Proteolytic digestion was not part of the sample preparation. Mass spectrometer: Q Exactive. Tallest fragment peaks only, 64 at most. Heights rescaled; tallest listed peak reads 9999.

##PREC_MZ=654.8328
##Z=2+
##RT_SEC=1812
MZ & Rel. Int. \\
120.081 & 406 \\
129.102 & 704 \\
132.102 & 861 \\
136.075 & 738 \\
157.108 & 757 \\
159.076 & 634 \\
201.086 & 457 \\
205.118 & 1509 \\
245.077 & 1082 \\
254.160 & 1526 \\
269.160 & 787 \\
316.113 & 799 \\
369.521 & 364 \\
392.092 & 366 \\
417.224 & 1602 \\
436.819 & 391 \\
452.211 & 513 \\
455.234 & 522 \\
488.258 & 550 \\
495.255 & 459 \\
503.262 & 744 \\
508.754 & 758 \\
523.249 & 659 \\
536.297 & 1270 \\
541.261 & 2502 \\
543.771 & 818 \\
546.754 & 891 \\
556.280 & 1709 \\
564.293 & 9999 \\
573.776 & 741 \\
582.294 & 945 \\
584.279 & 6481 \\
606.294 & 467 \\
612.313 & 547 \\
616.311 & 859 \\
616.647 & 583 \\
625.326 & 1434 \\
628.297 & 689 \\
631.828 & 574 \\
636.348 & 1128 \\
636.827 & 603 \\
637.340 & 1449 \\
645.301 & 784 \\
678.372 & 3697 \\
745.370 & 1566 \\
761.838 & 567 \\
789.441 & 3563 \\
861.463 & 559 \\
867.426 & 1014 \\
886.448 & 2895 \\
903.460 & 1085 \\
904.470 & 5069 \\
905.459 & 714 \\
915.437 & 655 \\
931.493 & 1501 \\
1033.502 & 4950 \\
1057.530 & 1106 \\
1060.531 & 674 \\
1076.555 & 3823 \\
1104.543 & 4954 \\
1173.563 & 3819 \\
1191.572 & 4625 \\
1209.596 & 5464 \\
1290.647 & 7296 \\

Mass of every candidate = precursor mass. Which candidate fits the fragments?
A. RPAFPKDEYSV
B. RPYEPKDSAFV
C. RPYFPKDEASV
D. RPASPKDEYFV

C = RPYFPKDEASV. b and y ions with a match: 4 for A, 4 for B, 10 for C and 2 for D.

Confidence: 99%
What each peak is: 120.081 = imm(F); 136.075 = imm(Y); 159.076 = internal AS; 201.086 = internal EA; 205.118 = y2; 245.077 = internal DE; 254.160 = b2; 316.113 = internal DEA; 417.224 = b3; 536.297 = a4; 541.261 = internal PKDEA; 543.771 = b9-H2O^2; 564.293 = b4; 745.370 = y7; 789.441 = b6; 886.448 = b7-H2O; 904.470 = b7; 1033.502 = b8; 1076.555 = a9; 1104.543 = b9; 1173.563 = b10-H2O; 1191.572 = b10